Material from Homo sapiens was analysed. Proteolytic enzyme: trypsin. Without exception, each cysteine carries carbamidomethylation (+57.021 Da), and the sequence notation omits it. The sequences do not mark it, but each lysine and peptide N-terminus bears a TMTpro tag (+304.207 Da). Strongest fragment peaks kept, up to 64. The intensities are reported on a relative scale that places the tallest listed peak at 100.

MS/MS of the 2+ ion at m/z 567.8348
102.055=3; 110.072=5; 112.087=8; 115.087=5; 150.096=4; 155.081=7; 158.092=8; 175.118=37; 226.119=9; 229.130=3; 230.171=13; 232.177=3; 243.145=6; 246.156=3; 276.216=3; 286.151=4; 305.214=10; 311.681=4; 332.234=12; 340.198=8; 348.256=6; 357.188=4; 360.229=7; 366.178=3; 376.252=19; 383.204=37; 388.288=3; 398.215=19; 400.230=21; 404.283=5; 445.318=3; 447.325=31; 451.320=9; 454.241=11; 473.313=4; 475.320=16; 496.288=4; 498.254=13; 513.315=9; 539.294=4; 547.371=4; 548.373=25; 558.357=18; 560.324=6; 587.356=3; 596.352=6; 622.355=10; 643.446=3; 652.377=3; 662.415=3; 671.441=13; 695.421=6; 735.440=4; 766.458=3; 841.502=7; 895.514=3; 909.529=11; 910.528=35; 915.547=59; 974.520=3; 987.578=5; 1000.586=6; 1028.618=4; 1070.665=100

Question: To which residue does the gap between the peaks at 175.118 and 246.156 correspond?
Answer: With a residue mass of 71.037, alanine (A) matches the gap of 71.038.

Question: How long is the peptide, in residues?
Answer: 8 amino acid residues.

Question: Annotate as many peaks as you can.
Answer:
383.204: y(4)-NH3
175.118: y(1)
447.325: a(2)
400.230: y(4)
376.252: b(1)
558.357: b(3)-CH4SO
475.320: b(2)
671.441: b(4)-CH4SO
622.355: b(3)
305.214: intact tag
226.119: internal PGA
513.315: y(5)
112.087: imm(R-NH3)
158.092: y(1)-NH3
695.421: y(7)-CH4SO
596.352: y(6)-CH4SO
348.256: a(1)
735.440: b(4)
496.288: y(5)-NH3
286.151: y(3)-NH3
246.156: y(2)
229.130: y(2)-NH3

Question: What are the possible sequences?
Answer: AVM(+15.99)LPGAR
Confidence in the match: 0.99
Runners-up: -